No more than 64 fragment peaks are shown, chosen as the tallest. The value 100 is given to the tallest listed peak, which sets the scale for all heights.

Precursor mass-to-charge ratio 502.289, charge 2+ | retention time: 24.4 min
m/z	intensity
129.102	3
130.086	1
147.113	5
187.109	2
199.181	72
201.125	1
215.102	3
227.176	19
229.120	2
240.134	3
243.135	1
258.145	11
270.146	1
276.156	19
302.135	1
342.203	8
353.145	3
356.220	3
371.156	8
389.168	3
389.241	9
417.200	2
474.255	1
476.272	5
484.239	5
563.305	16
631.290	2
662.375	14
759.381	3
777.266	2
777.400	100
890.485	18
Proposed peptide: LIDVSSIEK (confidence 99%)
Matched intensity: 91%
Backbone bonds with an ion: 8 of 8
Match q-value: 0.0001
Taxon: Methanococcus maripaludis
Observed mass: 1002.563 Da
Peak identities: y1-H2O 129.102 | y1-NH3 130.086 | y1 147.113 | int(VS) 187.109 | a2 199.181 | int(SI) 201.125 | int(DV) 215.102 | b2 227.176 | int(ID) 229.120 | int(IE) 243.135 | y2-H2O 258.145 | y2 276.156 | int(DVS) 302.135 | b3 342.203 | int(DVSS) 389.168 | y3 389.241 | int(SSIE) 417.200 | y4 476.272 | y5 563.305 | y6 662.375 | y7 777.400 | y8 890.485

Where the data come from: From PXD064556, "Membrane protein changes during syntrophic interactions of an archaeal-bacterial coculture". Species in the dataset: Nitratidesulfovibrio vulgaris str. Hildenborough and Methanococcus maripaludis S2. The sample: treatment: monoculture; material: whole cells; medium: CCMA medium, anaerobic, 37 °C; time: stationary phase. Digested with trypsin. Instrument = Orbitrap Exploris 480; fragmentation = HCD.